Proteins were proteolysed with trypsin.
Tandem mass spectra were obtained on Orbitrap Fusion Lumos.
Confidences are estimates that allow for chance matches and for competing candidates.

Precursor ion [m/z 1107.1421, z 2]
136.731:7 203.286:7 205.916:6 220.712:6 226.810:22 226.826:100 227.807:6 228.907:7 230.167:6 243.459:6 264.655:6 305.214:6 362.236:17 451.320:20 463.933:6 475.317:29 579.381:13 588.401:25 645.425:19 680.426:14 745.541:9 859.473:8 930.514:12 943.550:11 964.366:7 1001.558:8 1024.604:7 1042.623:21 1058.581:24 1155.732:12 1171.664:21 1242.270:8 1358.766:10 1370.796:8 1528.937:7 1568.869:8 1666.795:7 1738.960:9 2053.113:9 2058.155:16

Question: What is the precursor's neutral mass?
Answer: 2212.270 Da [(m/z − 1.00728) × 2].

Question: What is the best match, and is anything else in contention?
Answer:
* [TMTpro]-GILGPNSVLGASYTQK[TMTpro] (99%)

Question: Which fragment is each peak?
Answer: 305.21 (whole tag); 362.24 (b1+); 451.32 (y1+); 475.32 (b2+); 579.38 (y2+); 588.40 (b3+); 645.43 (b4+); 680.43 (y3+); 930.51 (y5+); 943.55 (b7+); 1001.56 (y6+); 1024.60 (b8-H2O+); 1042.62 (b8+); 1058.58 (y7+); 1171.66 (y8+); 1370.80 (b12+); 1568.87 (y12+); 1738.96 (y14+)

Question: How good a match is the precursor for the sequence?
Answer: Since the calculated m/z is 1107.1429, the error works out to -0.7 ppm.

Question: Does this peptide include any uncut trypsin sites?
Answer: None present.